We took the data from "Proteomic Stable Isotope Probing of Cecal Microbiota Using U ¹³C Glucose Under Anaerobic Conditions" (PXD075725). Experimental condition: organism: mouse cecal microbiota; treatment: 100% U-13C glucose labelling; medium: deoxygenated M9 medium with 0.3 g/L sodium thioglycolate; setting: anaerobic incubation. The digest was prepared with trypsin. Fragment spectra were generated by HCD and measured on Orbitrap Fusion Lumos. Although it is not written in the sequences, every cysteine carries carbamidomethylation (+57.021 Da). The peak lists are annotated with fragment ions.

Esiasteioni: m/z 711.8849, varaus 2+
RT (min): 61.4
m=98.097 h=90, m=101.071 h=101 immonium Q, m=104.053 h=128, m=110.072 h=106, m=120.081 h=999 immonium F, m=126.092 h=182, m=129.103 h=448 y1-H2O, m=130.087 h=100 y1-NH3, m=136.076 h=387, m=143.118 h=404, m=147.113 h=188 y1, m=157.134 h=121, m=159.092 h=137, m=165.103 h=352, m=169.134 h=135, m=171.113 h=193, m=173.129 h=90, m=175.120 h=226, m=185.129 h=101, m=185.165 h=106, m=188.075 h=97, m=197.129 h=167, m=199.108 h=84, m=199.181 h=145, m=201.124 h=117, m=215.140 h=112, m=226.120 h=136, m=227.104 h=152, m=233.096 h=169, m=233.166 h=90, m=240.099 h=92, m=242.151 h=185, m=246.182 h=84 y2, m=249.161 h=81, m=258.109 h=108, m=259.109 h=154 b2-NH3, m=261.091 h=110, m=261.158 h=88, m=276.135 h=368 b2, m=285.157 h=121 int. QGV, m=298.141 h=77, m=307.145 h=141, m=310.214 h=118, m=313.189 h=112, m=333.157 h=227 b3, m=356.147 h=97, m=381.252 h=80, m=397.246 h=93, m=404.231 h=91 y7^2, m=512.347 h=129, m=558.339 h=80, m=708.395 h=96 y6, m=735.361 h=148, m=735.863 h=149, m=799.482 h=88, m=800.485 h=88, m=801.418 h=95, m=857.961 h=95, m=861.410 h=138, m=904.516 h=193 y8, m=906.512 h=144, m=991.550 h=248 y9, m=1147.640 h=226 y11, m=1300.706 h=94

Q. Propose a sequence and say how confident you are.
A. FQGVSPVFSIDVK
Confidence: very high, 99%
Also possible: n/a

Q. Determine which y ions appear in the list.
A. y1, y2, y6, y7, y8, y9 and y11.

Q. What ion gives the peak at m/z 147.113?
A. The ion y1 accounts for m/z 147.113: the last residue (K), charge 1+.